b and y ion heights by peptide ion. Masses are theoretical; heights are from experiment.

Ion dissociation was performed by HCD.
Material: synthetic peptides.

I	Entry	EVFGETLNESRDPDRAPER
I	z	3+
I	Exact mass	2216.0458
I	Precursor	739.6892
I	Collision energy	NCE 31
# Product m/z  Abund  Ion
175.119  12  y1
229.118  8  b2
314.680  14  y5^2
401.214  2  y3
420.720  100  y7^2
472.251  3  y4
599.800  3  y10^2
628.353  2  y5
664.321  5  y11^2
777.885  1  y13^2
828.408  2  y14^2
840.432  3  y7
892.930  1  y15^2
921.440  4  y16^2
994.975  8  y17^2
1021.974  5  b18^2
1377.628  20  b12
1589.708  1  b14
$$$$

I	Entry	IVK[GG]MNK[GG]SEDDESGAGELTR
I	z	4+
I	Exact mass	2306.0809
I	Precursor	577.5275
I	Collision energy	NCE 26
# Product m/z  Abund  Ion
175.119  5  y1
213.160  11  b2
276.167  15  y2
288.161  9  y5^2
323.680  6  y6^2
352.190  3  y7^2
389.251  46  y3
395.706  5  y8^2
455.298  7  b3
471.763  4  b6^2
518.293  20  y4
554.586  3  b13^3
575.315  100  y5
586.338  4  b4
646.352  18  y6
694.827  9  b10^2
700.381  3  b5
703.373  22  y7
759.349  16  b11^2
790.405  12  y8
802.865  6  b12^2
831.375  36  b13^2
866.894  8  b14^2
895.405  6  b15^2
959.926  3  b16^2
1034.475  2  y10
$$$$

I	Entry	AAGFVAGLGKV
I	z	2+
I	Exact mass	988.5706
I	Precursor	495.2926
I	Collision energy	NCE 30
# Product m/z  Abund  Ion
118.086  8  y1
143.081  58  b2
200.103  38  b3
246.181  13  y2
303.203  32  y3
322.211  4  y7^2
347.171  27  b4
395.745  3  y8^2
416.287  10  y4
436.753  3  b10^2
446.240  14  b5
473.308  49  y5
544.345  100  y6
574.298  4  b7
643.414  83  y7
790.482  16  y8
847.504  90  y9
918.541  13  y10
$$$$

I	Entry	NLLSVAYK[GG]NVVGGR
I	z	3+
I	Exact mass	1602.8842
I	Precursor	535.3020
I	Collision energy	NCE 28
# Product m/z  Abund  Ion
175.119  8  y1
228.134  73  b2
232.140  9  y2
289.162  62  y3
341.218  38  b3
388.230  78  y4
422.243  10  y7^2
428.250  8  b4
487.299  24  y5
503.775  35  y8^2
539.294  63  y9^2
588.828  27  y10^2
601.342  58  y6
632.344  73  y11^2
688.886  100  y12^2
745.428  19  y13^2
843.480  32  y7
1006.543  35  y8
1077.580  28  y9
$$$$

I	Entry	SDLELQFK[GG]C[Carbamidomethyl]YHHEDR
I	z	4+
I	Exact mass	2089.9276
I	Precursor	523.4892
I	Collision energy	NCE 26
# Product m/z  Abund  Ion
175.119  6  y1
203.066  39  b2
278.627  4  y4^2
290.146  4  y2
316.150  7  b3
347.157  3  y5^2
419.188  3  y3
420.184  3  y8^3
428.688  3  y6^2
445.193  8  b4
469.207  13  y9^3
508.704  20  y7^2
511.893  8  y10^3
549.588  51  y11^3
556.247  8  y4
558.277  4  b5
592.602  32  y12^3
601.270  1  b13^3
618.290  5  b9^2
629.773  27  y8^2
630.297  100  y13^3
668.639  18  y14^3
686.336  2  b6
693.306  2  y5
703.307  56  y9^2
767.336  25  y10^2
823.878  36  y11^2
888.400  12  y12^2
1016.400  2  y7
$$$$

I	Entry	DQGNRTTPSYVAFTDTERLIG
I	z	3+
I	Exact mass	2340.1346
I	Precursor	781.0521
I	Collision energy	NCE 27
# Product m/z  Abund  Ion
189.123  12  y2
244.093  8  b2
458.309  4  y4
479.223  6  b9^2
526.275  3  y9^2
560.755  47  b10^2
571.258  3  b5
610.289  42  b11^2
645.807  46  b12^2
688.399  17  y6
719.341  5  b13^2
769.865  6  b14^2
773.354  23  b7
803.426  28  y7
904.473  42  y8
957.438  12  b9
1020.474  34  b18^2
1049.532  5  y19^2
1051.542  44  y9
1077.016  100  b19^2
1120.502  32  b10
1122.579  33  y10
1219.570  13  b11
1221.647  6  y11
1290.607  12  b12
$$$$

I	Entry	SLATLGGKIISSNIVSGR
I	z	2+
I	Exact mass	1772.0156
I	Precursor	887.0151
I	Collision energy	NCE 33
# Product m/z  Abund  Ion
175.119  11  y1
201.123  36  b2
232.140  4  y2
272.160  25  b3
319.172  14  y3
373.208  25  b4
418.241  11  y4
486.292  4  b5
531.325  3  y5
587.351  6  y11^2
615.862  3  y12^2
644.373  9  y13^2
645.368  6  y6
700.915  11  y14^2
728.430  4  b8
732.400  11  y7
751.438  15  y15^2
786.957  18  y16^2
819.432  49  y8
841.514  16  b9
932.516  73  y9
954.598  3  b10
1045.600  70  y10
1173.695  16  y11
1230.716  30  y12
1287.738  100  y13
1400.822  28  y14
1501.870  9  y15
1572.907  4  y16
$$$$

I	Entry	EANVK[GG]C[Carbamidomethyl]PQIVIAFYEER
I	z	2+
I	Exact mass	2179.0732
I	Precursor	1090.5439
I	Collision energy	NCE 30
# Product m/z  Abund  Ion
175.119  5  y1
201.087  2  b2
304.162  7  y2
315.130  26  b3
414.198  11  b4
433.204  5  y3
596.267  11  y4
656.336  10  b5
682.864  2  y11^2
743.336  14  y5
762.879  3  y12^2
814.373  30  y6
816.367  11  b6
883.948  7  y13^2
927.457  22  y7
933.483  3  y14^2
990.504  2  y15^2
1026.526  27  y8
1041.478  2  b8
1139.609  11  y9
1154.562  3  b9
1253.631  2  b10
1267.668  3  y10
1364.721  100  y11
1524.752  52  y12
1766.889  10  y13
$$$$

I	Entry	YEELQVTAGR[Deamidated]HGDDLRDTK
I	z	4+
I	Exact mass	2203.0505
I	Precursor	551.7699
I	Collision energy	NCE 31
# Product m/z  Abund  Ion
147.113  12  y1
248.160  86  y2
293.113  83  b2
363.187  46  y3
422.156  61  b3
448.218  1  b12^3
481.571  11  y13^3
514.594  2  y14^3
535.240  36  b4
594.975  5  y16^3
635.810  26  y11^2
637.989  7  y17^3
663.298  40  b5
671.329  52  y12^2
671.823  36  b12^2
681.003  6  y18^3
721.853  100  y13^2
762.367  15  b6
771.387  44  y14^2
835.416  12  y15^2
891.958  6  y16^2
921.442  2  b16^2
$$$$